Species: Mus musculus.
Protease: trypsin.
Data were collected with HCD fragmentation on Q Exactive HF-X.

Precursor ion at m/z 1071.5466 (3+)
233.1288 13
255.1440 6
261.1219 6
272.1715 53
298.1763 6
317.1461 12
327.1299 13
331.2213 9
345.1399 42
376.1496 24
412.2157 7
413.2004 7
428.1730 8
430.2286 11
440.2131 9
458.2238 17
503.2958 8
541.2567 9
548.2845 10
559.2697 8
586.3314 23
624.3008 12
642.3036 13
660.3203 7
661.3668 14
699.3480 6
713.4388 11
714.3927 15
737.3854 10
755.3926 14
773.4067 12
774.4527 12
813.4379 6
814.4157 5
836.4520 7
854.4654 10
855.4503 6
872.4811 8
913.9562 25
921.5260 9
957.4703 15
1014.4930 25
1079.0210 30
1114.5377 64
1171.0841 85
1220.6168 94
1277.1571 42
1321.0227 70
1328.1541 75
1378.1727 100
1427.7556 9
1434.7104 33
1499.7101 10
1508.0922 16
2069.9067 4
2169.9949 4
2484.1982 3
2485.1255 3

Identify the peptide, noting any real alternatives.
GSAEITTLVLAENSPGRDSTEYFIIFEPR (firm)

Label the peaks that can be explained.
* 255.1440 = y2-NH3
* 272.1715 = y2
* 317.1461 = a4
* 327.1299 = b4-H2O
* 345.1399 = b4
* 430.2286 = a5
* 440.2131 = b5-H2O
* 458.2238 = b5
* 541.2567 = b6-H2O
* 548.2845 = y4
* 559.2697 = b6
* 642.3036 = b7-H2O
* 660.3203 = b7
* 661.3668 = y5
* 755.3926 = b8-H2O
* 773.4067 = b8
* 774.4527 = y6
* 854.4654 = b9-H2O
* 872.4811 = b9
* 913.9562 = y15²⁺
* 921.5260 = y7
* 957.4703 = y16²⁺
* 1014.4930 = y17²⁺
* 1079.0210 = y18²⁺
* 1114.5377 = y19²⁺
* 1171.0841 = y20²⁺
* 1220.6168 = y21²⁺
* 1277.1571 = y22²⁺
* 1499.7101 = y12-NH3

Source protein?
Structural maintenance of chromosomes flexible hinge domain-containing protein 1 (Smchd1, Q6P5D8), residues 1569 to 1597.